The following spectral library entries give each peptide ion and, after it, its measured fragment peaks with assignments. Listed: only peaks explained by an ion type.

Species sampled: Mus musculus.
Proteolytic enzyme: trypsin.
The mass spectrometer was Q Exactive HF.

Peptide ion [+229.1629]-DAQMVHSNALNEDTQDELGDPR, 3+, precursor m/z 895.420
157.1086 13 (y1-H2O)
158.0926 44 (y1-NH3)
175.1191 261 (y1)
202.0823 16 (internal SN)
207.0876 13 (internal HS-H2O)
225.0984 27 (internal HS)
230.1703 48 (whole tag)
237.1346 12 (internal VH)
244.0928 21 (internal NE)
254.1613 44 (y2-H2O)
255.1452 82 (y2-NH3)
272.1716 1000 (y2)
273.1191 23 (internal SNA)
339.1410 20 (internal HSN)
345.1973 47 (b1)
388.2390 17 (a2)
410.1783 40 (internal HSNA)
416.2343 46 (b2)
456.2338 76 (b6 2+)
490.7449 27 (b7-H2O 2+)
499.7498 49 (b7 2+)
516.2983 33 (a3)
544.2931 246 (b3)
547.7664 57 (b8-H2O 2+)
556.7718 53 (b8 2+)
592.2904 61 (b9 2+)
647.3385 66 (a4)
675.3333 299 (b4)
686.3463 14 (y6)
746.4078 49 (a5)
774.4020 237 (b5)
911.4610 22 (b6)
Estimated probability: 0.99

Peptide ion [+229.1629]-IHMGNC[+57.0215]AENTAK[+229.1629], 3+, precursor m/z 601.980
133.0432 193 (immonium C(cam))
172.0718 36 (internal GN)
173.0923 28 (internal TA)
189.0693 32 (internal MG)
201.0869 29 (internal AE)
204.0803 55 (internal C[+57.0215]A-CO)
230.1703 682 (whole tag)
232.0751 35 (internal C[+57.0215]A)
240.6603 163 (b2 2+)
244.0927 27 (internal EN)
269.1065 44 (internal HM)
275.0808 27 (internal NC[+57.0215])
303.1122 63 (internal MGN)
306.1805 72 (b3 2+)
315.2595 243 (a1)
334.6911 297 (b4 2+)
343.2542 464 (b1)
376.2758 554 (y1)
391.7125 382 (b5 2+)
440.1714 50 (internal HMGN)
447.3129 474 (y2)
452.3183 157 (a2)
471.7283 200 (b6 2+)
480.3134 1000 (b2)
530.3494 38 (y3-H2O)
548.3607 232 (y3)
583.3593 31 (a3)
611.3541 189 (b3)
645.3767 84 (y4-NH3)
662.4037 211 (y4)
668.3756 137 (b4)
754.4241 60 (a5)
773.4380 47 (y5-H2O)
774.4189 66 (y5-NH3)
782.4185 233 (b5)
791.4470 95 (y5)
862.4810 42 (y6)
Estimated probability: 0.99

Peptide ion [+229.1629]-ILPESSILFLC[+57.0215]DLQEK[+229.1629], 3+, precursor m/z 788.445
120.0811 527 (immonium F)
133.0432 106 (immonium C(cam))
183.1127 35 (internal SI-H2O)
199.1077 27 (internal PE-CO)
201.1234 87 (internal SI)
227.1024 96 (internal PE)
230.1703 946 (whole tag)
233.1650 204 (internal LF-CO)
261.1596 111 (internal LF)
276.0648 188 (internal C[+57.0215]D)
296.1236 74 (internal PES-H2O)
308.1859 30 (y3-H2O 2+)
314.1346 28 (internal PES)
315.2595 141 (a1)
343.2542 367 (b1)
376.2758 736 (y1)
389.1490 157 (internal LC[+57.0215]D)
456.3384 1000 (b2)
487.3071 63 (y2-H2O)
505.3188 556 (y2)
615.3677 26 (y3-H2O)
616.3508 174 (y3-NH3)
633.3773 306 (y3)
682.4335 227 (b4)
746.4615 231 (y4)
751.4556 155 (b5-H2O)
769.4659 146 (b5)
828.5024 103 (a6)
838.4872 657 (b6-H2O)
856.4977 806 (b6)
861.4876 155 (y5)
941.5875 57 (a7)
951.5712 105 (b7-H2O)
969.5822 421 (b7)
1021.5208 142 (y6)
1082.6660 181 (b8)
1134.6022 71 (y7)
1281.6738 31 (y8)
Estimated probability: 0.99